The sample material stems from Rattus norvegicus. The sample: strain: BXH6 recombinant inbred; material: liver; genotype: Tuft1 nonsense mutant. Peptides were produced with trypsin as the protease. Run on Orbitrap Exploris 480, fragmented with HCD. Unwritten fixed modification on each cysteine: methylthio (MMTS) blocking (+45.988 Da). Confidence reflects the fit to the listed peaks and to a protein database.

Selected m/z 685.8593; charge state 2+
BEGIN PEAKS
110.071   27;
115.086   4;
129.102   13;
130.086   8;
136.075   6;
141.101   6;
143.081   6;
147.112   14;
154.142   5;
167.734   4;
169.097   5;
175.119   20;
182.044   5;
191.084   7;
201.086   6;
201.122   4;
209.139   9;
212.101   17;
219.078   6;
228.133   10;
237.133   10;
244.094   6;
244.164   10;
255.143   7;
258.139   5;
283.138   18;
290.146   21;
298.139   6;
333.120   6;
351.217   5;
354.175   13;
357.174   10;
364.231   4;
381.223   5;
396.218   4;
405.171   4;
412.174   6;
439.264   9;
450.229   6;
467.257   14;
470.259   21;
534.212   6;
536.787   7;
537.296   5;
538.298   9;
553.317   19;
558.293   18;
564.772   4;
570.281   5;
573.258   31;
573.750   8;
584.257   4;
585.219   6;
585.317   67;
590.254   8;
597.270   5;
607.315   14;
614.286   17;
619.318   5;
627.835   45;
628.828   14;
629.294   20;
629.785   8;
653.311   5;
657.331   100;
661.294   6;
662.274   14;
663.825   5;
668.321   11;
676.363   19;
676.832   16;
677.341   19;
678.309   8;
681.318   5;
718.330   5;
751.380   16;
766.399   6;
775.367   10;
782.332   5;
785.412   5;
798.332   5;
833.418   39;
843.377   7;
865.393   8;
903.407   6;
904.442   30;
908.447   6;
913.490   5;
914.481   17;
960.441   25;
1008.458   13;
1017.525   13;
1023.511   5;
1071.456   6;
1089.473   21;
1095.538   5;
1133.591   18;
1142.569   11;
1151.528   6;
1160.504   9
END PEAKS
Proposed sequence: APNALAPEPEHPK, probability 99%
Mods: none | Chemical formula: C61H95N17O19 | Theoretical neutral mass: 1369.6990 Da | Precursor error: +3.7 ppm | Intensity explained: 24% | Source protein: Adenylate kinase 2, mitochondrial (Ak2, A6ISG8) | Residues: 2-14 | Order not fixed by the main ion series: A1-P2, P7-E8, P9-E10
Assigned peaks: 147.112 is y1, 244.164 is y2, 381.223 is y3, 607.315 is y5, 833.418 is y7, 904.442 is y8, 1017.525 is y9, 169.097 is b2, 283.138 is b3, 354.175 is b4, 467.257 is b5, 538.298 is b6, 129.102 is y1-H2O, 130.086 is y1-NH3, 450.229 is b5-NH3, 141.101 is a2, 255.143 is a3, 439.264 is a5, 677.341 is p-NH3++, 298.139 is internal-APE, 590.254 is internal-PEPEH, 110.071 is imm(H)